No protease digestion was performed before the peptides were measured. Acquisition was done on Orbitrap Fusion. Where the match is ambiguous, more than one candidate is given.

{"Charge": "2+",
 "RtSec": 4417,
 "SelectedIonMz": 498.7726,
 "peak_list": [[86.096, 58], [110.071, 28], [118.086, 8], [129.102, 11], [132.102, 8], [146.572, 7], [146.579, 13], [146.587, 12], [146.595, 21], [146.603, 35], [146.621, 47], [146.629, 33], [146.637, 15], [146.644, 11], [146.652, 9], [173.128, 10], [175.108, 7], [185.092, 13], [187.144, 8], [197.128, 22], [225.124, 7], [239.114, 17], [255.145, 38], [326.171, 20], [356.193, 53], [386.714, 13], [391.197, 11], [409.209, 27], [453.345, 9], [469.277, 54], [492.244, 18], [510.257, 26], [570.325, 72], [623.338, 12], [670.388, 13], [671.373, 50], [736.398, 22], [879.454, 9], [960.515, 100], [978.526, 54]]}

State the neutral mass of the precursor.
It is 995.531 Da, since (m/z − 1.00728) × 2 gives that value.

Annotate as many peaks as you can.
118.086 [y1] | 255.145 [y2] | 356.193 [y3] | 469.277 [y4] | 570.325 [y5] | 671.373 [y6] | 386.714 [y7 2+] | 225.124 [b2] | 326.171 [b3] | 879.454 [b8] | 409.209 [b4-H2O] | 510.257 [b5-H2O] | 623.338 [b6-H2O] | 197.128 [a2] | 239.114 [int(TH)] | 86.096 [Imm-L/I] | 110.071 [Imm-H]

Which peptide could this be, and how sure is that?
(pyro)-QLTTTITHV [confident, 99%]

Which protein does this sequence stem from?
Protein wntless homolog (WLS, Q5T9L3), residues 517 to 525.

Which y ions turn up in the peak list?
y1, y2, y3, y4, y5, y6 and y7.